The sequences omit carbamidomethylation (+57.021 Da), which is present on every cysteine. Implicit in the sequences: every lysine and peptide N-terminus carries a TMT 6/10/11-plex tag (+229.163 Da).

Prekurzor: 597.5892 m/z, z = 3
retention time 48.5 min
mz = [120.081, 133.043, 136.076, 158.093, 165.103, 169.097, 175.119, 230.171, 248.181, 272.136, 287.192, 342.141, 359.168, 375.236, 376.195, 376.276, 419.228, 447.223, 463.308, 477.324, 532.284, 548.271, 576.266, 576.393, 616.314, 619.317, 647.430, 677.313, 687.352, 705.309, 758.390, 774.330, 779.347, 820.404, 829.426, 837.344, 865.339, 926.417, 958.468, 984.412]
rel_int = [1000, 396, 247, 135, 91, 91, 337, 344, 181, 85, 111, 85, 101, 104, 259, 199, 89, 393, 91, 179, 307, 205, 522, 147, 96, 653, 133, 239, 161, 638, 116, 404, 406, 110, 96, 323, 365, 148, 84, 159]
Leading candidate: GCEECFCSGVSNR (99%)
PTMs: only the fixed ones
Chemical formula: C67[13C]4H112N21[15N]O26S3
Calculated mass: 1789.7385 Da
Precursor error: +4.1 ppm
Matched intensity: 72%
Bond coverage: 10 of 12
Protein match: Laminin subunit alpha-2 (Lama2, Q60675)
Position in protein: 510-522
Taxon: Mus musculus
Order not fixed by the main ion series: G9-V10, S11-N12
Explained peaks: 175.119: y1, 376.195: y3, 532.284: y5, 619.317: y6, 779.347: y7, 926.417: y8, 287.192: b1, 447.223: b2, 576.266: b3, 705.309: b4, 865.339: b5, 158.093: y1-NH3, 272.136: y2-NH3, 359.168: y3-NH3, 419.228: a2, 548.271: a3, 677.313: a4, 837.344: a5, 120.081: Imm-F, 133.043: Imm-C(cam), 230.171: tag ion

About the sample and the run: The sample was obtained from Mus musculus. The sample: material: spinal cord, Triton X-100 insoluble fraction; extract: 0.5% Triton X-100 insoluble fraction. Proteolysis: trypsin. The peptides were measured on Orbitrap Fusion Lumos.